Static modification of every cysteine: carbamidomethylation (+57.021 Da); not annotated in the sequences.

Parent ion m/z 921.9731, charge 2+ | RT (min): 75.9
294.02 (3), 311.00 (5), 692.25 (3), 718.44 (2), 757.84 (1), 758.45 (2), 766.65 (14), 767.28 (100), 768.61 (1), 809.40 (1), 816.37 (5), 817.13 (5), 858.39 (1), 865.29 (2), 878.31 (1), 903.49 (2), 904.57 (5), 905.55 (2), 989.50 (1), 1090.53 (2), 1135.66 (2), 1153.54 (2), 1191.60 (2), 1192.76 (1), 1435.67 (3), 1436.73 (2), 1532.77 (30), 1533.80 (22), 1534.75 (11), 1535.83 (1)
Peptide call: NPVPPFTTSSLQQEAAR - fairly high, 90%
PTMs: none
Theoretical neutral mass: 1841.9272 Da
Mass error: +2.4 ppm
Explained intensity: 73%
Bond coverage: 4 of 16
Protein: DNA topoisomerase 1 (topA, A0A7V9Z4R7)
Location: 249-265
Protein's organism: Thermaerobacillus caldiproteolyticus
Observed mass: 1841.932 Da
Residues whose order the peaks leave open: P5-R17
Ions assigned: b3-NH3 at 294.02; b3 at 311.00; y14++ at 767.28; y15++ at 816.37; y16++ at 865.29; y13 at 1435.67; y13 M+1 at 1436.73; y14 at 1532.77; y14 M+1 at 1533.80

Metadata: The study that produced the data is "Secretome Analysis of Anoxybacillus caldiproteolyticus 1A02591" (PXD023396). The sample originates from Thermaerobacillus caldiproteolyticus. Sample conditions: strain: 1A02591; material: culture supernatant (secretome); medium: casein medium (0.3% casein, 0.2% yeast extract, artificial seawater, pH 7.5); time: 12 h growth at 55°C; extract: TCA/acetone precipitated proteins, trypsin digest; genome: JAEILW000000000. Proteolysis was carried out with trypsin. Acquired on LTQ Orbitrap Elite with CID. The fragment scans are low resolution (about ±0.5 m/z).